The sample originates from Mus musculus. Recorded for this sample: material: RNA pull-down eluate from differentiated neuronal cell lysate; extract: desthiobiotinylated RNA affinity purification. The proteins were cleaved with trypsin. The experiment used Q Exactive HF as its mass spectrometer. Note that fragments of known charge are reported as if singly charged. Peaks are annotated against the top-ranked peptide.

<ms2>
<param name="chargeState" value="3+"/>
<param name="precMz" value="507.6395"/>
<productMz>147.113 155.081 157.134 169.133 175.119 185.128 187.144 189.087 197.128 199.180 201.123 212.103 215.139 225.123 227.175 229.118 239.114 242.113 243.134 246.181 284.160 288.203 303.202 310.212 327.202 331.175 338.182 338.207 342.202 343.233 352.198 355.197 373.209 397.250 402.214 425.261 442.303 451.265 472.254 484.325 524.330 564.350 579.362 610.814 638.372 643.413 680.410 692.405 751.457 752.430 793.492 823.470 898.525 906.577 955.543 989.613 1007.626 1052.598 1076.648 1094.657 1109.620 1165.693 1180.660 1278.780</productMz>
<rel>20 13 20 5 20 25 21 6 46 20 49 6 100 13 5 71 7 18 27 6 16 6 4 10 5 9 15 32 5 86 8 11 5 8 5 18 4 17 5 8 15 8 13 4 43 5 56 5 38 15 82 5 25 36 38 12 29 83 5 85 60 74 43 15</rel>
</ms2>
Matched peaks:
147.11: y1 +K
246.18: y2 +V
343.23: y3 +P
442.30: y4 +V
579.36: y5 +H
680.41: y6 +T
793.49: y7 +L
397.25: y7^2
906.58: y8 +I
1007.63: y9 +T
1094.66: y10 +S
1165.69: y11 +A
1278.78: y12 +L
243.13: b2 +EL
638.37: b12^2
989.61: y9-H2O
1076.65: y10-H2O
225.12: b2-H2O
338.21: b3-H2O
215.14: a2
157.13: LA-CO internal
169.13: VP-CO internal
185.13: LA internal
189.09: ST internal
197.13: VP internal
199.18: LL-CO internal
227.18: LL internal
239.11: TH internal
338.18: THV internal
352.20: LTH internal
373.21: LAST internal
451.27: LTHV internal
Peptide: ELLASTILTHVPVK (very high)
Formula: C70H121N17O20 | Theoretical neutral mass: 1519.8974 Da | Intensity explained: 59% | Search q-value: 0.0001 | Protein match: DNA-directed RNA polymerase III subunit RPC2 (Polr3b, P59470) | Taxon: Mus musculus | Stretches of unproven order: E1-L2